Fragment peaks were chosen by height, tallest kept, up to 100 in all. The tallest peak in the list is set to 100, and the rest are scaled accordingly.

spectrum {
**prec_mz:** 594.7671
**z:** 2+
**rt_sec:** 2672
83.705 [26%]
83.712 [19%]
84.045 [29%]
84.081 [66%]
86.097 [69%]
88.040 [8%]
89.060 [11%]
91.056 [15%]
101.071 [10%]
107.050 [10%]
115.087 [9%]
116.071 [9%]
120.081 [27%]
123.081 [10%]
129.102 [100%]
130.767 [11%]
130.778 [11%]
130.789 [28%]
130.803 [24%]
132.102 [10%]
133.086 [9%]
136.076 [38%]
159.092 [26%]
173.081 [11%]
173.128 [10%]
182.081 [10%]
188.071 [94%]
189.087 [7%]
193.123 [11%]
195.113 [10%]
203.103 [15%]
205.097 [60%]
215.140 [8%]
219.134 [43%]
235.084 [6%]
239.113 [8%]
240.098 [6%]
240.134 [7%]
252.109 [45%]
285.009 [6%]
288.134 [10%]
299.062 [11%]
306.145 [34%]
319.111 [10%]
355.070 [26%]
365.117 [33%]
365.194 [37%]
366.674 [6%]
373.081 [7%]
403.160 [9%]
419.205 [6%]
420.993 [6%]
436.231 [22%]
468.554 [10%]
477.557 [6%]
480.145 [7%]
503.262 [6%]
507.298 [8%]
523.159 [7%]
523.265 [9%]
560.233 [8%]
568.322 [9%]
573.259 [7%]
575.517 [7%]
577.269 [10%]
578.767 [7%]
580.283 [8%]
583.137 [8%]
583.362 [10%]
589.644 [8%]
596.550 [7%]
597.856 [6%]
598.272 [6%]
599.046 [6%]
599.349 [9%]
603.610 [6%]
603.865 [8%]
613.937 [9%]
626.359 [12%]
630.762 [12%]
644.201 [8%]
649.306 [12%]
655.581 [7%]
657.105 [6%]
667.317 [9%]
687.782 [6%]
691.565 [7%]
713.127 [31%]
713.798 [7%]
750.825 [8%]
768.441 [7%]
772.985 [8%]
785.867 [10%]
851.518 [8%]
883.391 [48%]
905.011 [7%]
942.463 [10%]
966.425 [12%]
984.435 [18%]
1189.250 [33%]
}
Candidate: NHIASGSTDTW
Match probability: 99%
Modified residues: none; Calculated monoisotopic mass: 1187.5207 Da; Mass error: -0.9 ppm; Matched intensity: 27%; Backbone bonds with an ion: 8 of 10; From protein: Arrestin domain-containing protein 4 (ARRDC4, Q8NCT1); Protein positions: 257-267
Annotation: 205.097 y1, 306.145 y2, 252.109 b2, 365.194 b3, 436.231 b4, 523.265 b5, 580.283 b6, 667.317 b7, 883.391 b9, 984.435 b10, 288.134 y2-H2O, 403.160 y3-H2O, 235.084 b2-NH3, 419.205 b4-NH3, 649.306 b7-H2O, 966.425 b10-H2O, 86.097 Imm-L/I, 88.040 Imm-D, 159.092 Imm-W

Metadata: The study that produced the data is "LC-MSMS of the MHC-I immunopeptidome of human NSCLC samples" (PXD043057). The specimen is from Homo sapiens. Protease: none. The spectra were recorded on orbitrap.